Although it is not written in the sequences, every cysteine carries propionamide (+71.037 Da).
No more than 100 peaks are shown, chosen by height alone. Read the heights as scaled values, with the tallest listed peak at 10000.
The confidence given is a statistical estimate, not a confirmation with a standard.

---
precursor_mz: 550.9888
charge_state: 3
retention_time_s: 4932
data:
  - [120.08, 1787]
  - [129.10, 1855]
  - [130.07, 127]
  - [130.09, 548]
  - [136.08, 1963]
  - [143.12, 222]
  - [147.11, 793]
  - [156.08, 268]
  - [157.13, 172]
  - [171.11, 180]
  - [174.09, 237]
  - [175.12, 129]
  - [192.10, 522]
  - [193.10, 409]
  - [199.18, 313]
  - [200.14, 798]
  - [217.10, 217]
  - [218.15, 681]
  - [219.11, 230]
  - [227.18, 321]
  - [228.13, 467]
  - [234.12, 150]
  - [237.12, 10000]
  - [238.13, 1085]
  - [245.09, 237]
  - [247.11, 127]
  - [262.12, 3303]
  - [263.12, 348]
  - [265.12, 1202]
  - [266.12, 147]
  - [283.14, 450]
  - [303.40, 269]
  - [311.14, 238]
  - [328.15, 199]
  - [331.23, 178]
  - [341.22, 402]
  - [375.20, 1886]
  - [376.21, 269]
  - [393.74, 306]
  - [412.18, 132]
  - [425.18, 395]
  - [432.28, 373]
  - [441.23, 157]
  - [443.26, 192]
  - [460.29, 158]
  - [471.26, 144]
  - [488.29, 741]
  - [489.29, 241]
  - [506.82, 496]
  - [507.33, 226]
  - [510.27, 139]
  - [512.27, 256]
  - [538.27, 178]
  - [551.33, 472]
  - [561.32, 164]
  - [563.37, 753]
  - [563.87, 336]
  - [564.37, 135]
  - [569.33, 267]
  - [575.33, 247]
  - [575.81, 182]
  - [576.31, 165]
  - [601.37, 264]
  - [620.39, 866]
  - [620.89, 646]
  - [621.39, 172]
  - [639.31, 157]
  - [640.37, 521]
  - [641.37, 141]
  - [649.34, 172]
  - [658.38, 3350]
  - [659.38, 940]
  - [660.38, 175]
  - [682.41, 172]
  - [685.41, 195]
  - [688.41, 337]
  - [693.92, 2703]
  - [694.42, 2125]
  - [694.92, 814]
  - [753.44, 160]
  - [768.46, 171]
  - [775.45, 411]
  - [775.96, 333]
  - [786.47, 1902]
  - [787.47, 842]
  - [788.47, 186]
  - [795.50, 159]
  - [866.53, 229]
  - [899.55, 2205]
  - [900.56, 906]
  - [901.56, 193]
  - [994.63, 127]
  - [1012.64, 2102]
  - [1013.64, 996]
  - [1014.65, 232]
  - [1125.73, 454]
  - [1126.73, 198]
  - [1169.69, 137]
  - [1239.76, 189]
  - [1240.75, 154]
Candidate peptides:
#1 TYFNILIKPETLAK - very strong
Mods: none
Chemical formula: C79H127N17O21
Theoretical neutral mass: 1649.9392 Da
Error: +3.2 ppm
Matched intensity: 89%
Backbone bonds with an ion: 13 of 13
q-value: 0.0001
Protein: Nardilysin (NRDC, O43847)
Residues: 801-814
Observed mass: 1649.945 Da
Peak identities: y1 at 147.11; y2 at 218.15; y3 at 331.23; y4 at 432.28; y5 at 561.32; y6 at 658.38; y7 at 786.47; y7++ at 393.74; y8 at 899.55; y9 at 1012.64; y9++ at 506.82; y10 at 1125.73; y10++ at 563.37; y11 at 1239.76; y11++ at 620.39; y12++ at 693.92; y13++ at 775.45; b2 at 265.12; b3 at 412.18; b5 at 639.31; y1-H2O at 129.10; y1-NH3 at 130.09; y2-H2O at 200.14; y6-H2O at 640.37; y7-H2O at 768.46; y9-H2O at 994.63; y12-NH3++ at 685.41; b2-H2O at 247.11; b8-H2O++ at 488.29; a2 at 237.12; int. IL-CO at 199.18; int. IL at 227.18; int. NI at 228.13; int. FN-CO at 234.12; int. FN at 262.12; int. YF-CO at 283.14; int. YF at 311.14; int. PET at 328.15; int. NIL at 341.22; int. FNI at 375.20; int. YFN at 425.18; int. PETL at 441.23; int. PETLA at 512.27; int. YFNI at 538.27; immonium F at 120.08; immonium Y at 136.08; a2 isotope at 238.13; int. FN isotope at 263.12; b2 isotope at 266.12; int. FNI isotope at 376.21; y9++ isotope at 507.33; y10++ isotope at 563.87; y10++ 2nd isotope at 564.37; y11++ isotope at 620.89; y11++ 2nd isotope at 621.39; y6-H2O isotope at 641.37; y6 isotope at 659.38; y6 2nd isotope at 660.38; y12++ isotope at 694.42; y12++ 2nd isotope at 694.92; y13++ isotope at 775.96; y7 isotope at 787.47; y7 2nd isotope at 788.47; y8 isotope at 900.56; y8 2nd isotope at 901.56; y9 isotope at 1013.64; y9 2nd isotope at 1014.65; y10 isotope at 1126.73

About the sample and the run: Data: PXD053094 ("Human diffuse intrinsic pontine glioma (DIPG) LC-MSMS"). The analysed material came from Homo sapiens. The sample: material: anti-Flag immunoprecipitate from whole-cell lysate; extract: Flag affinity pull-down, SDS-PAGE gel bands. enzyme=trypsin. Tandem mass spectra were obtained on Q Exactive HF by means of HCD fragmentation.